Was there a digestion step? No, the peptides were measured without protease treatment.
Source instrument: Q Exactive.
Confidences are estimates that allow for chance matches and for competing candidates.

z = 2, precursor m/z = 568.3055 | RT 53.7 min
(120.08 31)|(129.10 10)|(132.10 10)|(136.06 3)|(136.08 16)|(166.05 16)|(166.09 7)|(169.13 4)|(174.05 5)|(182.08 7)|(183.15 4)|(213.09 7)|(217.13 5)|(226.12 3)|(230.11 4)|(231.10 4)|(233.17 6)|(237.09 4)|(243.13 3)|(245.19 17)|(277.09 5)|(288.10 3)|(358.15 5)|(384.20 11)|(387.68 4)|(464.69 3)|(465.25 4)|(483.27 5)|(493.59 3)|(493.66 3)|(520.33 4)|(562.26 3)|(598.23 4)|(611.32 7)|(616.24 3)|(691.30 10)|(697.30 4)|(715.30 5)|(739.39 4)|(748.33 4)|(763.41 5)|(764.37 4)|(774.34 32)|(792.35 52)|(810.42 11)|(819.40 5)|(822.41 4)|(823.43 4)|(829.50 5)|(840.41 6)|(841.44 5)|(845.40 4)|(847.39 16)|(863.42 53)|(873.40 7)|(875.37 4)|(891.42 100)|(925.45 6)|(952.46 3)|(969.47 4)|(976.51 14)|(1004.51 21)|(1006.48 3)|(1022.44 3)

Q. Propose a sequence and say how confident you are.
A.
* RFEEETVLL: 0.99

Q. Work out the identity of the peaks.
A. 132.10 [y1], 245.19 [y2], 562.26 [b4], 691.30 [b5], 792.35 [b6], 891.42 [b7], 1004.51 [b8], 774.34 [b6-H2O], 387.68 [b6-H2O(2+)], 873.40 [b7-H2O], 863.42 [a7], 976.51 [a8], 213.09 [int ET-H2O], 231.10 [int ET]